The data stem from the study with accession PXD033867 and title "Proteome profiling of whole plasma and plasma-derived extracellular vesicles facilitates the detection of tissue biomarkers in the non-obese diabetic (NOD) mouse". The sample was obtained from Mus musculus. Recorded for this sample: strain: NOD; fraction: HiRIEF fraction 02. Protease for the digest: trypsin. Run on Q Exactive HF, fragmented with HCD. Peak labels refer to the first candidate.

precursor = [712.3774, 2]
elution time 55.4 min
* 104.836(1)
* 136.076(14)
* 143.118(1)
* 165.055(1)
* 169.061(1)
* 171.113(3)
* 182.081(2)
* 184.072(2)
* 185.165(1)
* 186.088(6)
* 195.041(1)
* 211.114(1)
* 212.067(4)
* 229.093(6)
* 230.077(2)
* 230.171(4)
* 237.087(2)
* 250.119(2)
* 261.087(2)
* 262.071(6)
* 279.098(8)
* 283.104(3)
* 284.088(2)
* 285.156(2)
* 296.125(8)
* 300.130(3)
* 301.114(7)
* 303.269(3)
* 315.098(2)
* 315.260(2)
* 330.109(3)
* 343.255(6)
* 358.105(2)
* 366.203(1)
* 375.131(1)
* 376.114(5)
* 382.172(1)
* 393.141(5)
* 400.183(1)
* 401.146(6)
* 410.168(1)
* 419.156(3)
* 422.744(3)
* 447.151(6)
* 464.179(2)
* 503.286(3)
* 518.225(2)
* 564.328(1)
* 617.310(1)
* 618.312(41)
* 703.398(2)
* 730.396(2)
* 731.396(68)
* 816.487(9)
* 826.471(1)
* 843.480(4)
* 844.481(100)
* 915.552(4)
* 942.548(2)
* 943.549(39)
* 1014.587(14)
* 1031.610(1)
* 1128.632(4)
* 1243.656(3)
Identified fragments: 182.081 = y1 +Y, 296.125 = y2 +N, 410.168 = y3 +N, 343.255 = b1 +(tmt)-L, 503.286 = b2 +C(cam), 618.312 = b3 +D, 731.396 = b4 +L, 844.481 = b5 +L, 943.549 = b6 +V, 1014.587 = b7 +A, 1128.632 = b8 +N, 279.098 = y2-NH3, 393.141 = y3-NH3, 464.179 = y4-NH3, 826.471 = b5-H2O, 315.260 = a1, 703.398 = a4, 816.487 = a5, 915.552 = a6, 143.118 = internal-VA-CO, 171.113 = internal-VA, 186.088 = internal-AN, 229.093 = internal-NN, 285.156 = internal-VAN, 300.130 = internal-ANN, 136.076 = immonium Y, 230.171 = whole tag
Call: (tmt)-LC(cam)DLLVANNY, 99%
Chemical formula: C60[13C]4H103N14[15N]O19S
Error: +1.6 ppm
Explained intensity: 79%
Bond coverage: 9 of 9
From protein: Inter-alpha-trypsin inhibitor heavy chain H1 (Itih1, Q61702)
Organism: Mus musculus
Measured neutral mass: 1422.740 Da
Cleavage: one end was not made by the enzyme
Residues the ladder does not order: none